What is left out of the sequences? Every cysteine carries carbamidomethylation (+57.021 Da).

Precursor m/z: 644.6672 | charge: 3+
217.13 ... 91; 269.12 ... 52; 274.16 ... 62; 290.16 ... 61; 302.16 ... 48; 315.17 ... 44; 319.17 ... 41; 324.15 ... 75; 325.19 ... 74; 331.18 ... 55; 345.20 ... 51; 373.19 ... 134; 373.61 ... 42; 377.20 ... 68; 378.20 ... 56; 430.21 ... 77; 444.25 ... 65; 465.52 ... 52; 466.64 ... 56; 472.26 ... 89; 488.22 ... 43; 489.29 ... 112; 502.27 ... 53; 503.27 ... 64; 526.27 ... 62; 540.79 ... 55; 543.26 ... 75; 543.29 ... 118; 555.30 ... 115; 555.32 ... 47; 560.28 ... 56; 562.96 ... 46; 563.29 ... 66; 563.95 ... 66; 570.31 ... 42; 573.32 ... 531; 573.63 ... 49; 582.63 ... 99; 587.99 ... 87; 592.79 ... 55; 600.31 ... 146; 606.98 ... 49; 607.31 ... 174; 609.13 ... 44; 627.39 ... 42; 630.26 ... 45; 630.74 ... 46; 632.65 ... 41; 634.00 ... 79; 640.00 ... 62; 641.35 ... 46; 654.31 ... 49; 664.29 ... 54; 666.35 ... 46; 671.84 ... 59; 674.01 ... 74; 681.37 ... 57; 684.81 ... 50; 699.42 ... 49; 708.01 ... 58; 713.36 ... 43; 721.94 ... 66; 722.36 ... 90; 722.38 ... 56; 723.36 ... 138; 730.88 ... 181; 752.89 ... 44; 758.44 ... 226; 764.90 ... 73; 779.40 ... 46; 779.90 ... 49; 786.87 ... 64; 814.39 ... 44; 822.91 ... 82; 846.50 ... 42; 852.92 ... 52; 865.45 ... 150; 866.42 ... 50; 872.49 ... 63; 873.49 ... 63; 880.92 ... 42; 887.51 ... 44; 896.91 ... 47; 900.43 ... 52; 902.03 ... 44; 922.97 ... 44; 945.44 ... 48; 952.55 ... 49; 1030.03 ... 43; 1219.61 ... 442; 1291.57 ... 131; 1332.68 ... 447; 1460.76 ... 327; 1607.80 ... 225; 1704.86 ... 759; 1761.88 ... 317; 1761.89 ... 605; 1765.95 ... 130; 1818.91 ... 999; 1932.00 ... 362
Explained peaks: 377.20 -> y3, 573.32 -> y5, 758.44 -> y7, 872.49 -> y8, 502.27 -> y9(2+), 1219.61 -> y11, 1332.68 -> y12, 1460.76 -> y13, 730.88 -> y13(2+), 1607.80 -> y14, 1704.86 -> y15, 852.92 -> y15(2+), 1761.89 -> y16, 1818.91 -> y17, 606.98 -> y17(3+), 325.19 -> b4, 472.26 -> b5, 600.31 -> b6, 555.32 -> y5-18, 722.36 -> y13-17(2+), 1932.00 -> prec, 430.21 -> internal GPFQ, 873.49 -> y8+i
What it could be:
  IGGPFQLTDMNGKPVTEK (confidence 99%)
Mods: none
Elemental formula: C85H138N22O27S
Cleavages seen: 12 of 17
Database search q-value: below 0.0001
Source protein: SCO1/SenC family protein (CCNA_03618, A0A0H3CC20)
Neutral mass: 1930.980 Da

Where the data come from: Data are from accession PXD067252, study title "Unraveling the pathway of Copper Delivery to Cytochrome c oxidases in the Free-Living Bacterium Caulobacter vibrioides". The sample was sourced from Caulobacter vibrioides NA1000. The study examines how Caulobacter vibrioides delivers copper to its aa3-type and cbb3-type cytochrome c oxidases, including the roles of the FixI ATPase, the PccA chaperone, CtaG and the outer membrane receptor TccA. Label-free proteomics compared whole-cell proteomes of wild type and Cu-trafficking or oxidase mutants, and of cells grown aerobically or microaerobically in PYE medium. Experimental condition: strain: NA1000; material: whole cells. Cleaved with trypsin. Source instrument: timsTOF Pro.